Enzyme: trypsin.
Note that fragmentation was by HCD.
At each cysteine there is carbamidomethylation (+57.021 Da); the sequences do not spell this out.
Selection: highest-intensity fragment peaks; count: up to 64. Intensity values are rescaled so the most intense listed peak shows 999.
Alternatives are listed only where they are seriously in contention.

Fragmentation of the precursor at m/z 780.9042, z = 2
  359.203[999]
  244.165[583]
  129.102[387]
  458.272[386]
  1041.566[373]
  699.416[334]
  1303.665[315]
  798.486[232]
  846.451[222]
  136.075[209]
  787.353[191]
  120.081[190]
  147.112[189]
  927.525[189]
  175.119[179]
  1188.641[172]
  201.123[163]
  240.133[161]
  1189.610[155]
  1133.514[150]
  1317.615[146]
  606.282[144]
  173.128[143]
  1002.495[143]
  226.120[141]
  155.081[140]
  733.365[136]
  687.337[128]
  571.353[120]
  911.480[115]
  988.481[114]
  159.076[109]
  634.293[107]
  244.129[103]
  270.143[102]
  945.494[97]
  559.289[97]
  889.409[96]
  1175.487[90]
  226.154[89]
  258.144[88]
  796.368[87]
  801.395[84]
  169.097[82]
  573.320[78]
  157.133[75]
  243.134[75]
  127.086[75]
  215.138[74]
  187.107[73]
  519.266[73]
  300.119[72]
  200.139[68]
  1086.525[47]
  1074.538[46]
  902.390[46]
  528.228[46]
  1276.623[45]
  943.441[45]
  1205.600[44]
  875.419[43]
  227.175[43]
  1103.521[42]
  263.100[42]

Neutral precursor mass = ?
With 1.00728 as the proton mass, (m/z − 1.00728) × 2 = 1559.794 Da.

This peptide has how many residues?
Number of residues: 14.

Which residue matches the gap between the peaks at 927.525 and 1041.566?
A residue mass of 114.043, that of asparagine (N), matches the observed gap of 114.041.

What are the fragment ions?
175.119 -> y1, 359.203 -> y3, 458.272 -> y4, 571.353 -> y5, 699.416 -> y6, 798.486 -> y7, 927.525 -> y8, 1041.566 -> y9, 1188.641 -> y10, 1303.665 -> y11, 159.076 -> b2, 258.144 -> b3, 1103.521 -> b10, 240.133 -> b3-18, 173.128 -> int(TV-28), 201.123 -> int(TV), 263.100 -> int(DF), 120.081 -> imm(F)

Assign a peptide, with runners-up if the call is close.
GTVDFNEVQIVPSR
How sure: 0.99
Likely co-fragmented peptide: AIDKMIEMGAAADPK/2 at m/z 780.89, with 147.112 -> y1, 244.165 -> y2, 559.289 -> b5, 889.409 -> y9, 1002.495 -> y10, 1317.615 -> b13